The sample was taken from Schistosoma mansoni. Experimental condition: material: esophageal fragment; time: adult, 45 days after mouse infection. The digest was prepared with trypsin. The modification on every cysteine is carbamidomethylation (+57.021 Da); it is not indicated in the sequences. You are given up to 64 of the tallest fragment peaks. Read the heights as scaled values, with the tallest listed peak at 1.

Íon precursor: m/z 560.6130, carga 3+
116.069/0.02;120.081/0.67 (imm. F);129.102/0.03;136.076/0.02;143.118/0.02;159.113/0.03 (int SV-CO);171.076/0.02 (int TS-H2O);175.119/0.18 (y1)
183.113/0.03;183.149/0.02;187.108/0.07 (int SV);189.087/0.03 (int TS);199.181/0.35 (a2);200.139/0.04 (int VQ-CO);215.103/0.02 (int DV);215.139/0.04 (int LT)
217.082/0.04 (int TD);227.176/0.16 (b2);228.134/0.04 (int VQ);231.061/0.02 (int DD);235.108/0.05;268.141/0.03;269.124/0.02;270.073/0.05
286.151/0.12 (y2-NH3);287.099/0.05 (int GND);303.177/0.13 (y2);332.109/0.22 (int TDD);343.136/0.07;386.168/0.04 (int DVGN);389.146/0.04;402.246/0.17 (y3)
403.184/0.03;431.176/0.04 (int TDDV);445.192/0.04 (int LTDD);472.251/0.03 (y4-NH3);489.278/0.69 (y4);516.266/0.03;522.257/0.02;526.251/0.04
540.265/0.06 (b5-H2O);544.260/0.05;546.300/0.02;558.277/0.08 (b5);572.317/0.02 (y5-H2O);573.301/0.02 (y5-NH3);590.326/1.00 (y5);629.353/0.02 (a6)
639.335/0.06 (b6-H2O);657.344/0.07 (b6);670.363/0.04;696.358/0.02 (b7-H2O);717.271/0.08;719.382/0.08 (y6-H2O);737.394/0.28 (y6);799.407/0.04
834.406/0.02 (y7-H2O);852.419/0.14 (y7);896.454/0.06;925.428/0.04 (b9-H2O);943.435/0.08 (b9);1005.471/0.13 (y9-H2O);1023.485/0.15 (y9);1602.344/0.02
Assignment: LLTDDVGNDFTSVQR, 99%
Modified residues: none; Share of listed intensity explained: 87%; Bonds covered: 10 of 14; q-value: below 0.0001; Protein match: Spectrin alpha chain (A0A5K4F8H0); Residues: 1203-1217; Neutral mass: 1678.817 Da